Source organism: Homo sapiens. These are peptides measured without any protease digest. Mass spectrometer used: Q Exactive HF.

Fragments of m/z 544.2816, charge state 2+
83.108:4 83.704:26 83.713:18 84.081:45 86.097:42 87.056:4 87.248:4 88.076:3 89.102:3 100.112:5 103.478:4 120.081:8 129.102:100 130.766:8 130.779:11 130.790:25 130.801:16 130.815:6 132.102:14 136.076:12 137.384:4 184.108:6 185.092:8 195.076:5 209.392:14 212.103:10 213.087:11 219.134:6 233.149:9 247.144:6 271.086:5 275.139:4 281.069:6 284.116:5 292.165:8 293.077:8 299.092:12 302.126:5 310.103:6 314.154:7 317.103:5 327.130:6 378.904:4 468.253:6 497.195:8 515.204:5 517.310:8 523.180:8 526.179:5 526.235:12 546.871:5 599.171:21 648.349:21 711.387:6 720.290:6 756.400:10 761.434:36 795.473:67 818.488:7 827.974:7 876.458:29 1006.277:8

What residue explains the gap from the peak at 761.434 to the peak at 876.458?
The match is aspartate (D): gap 115.024, residue mass 115.027.

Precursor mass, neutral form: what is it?
A neutral mass of 1086.549 Da follows from (m/z − 1.00728) × 2.

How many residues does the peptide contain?
9 residues long.

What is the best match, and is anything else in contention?
NPDIMRQTL, probability 99%

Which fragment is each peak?
ion	m/z
immonium L/I	86.10
a1	87.06
y1	132.10
a2	184.11
b2-NH3	195.08
b2	212.10
y2	233.15
b3-NH3	310.10
b3	327.13
y4	517.31
y5	648.35
y6	761.43
y7	876.46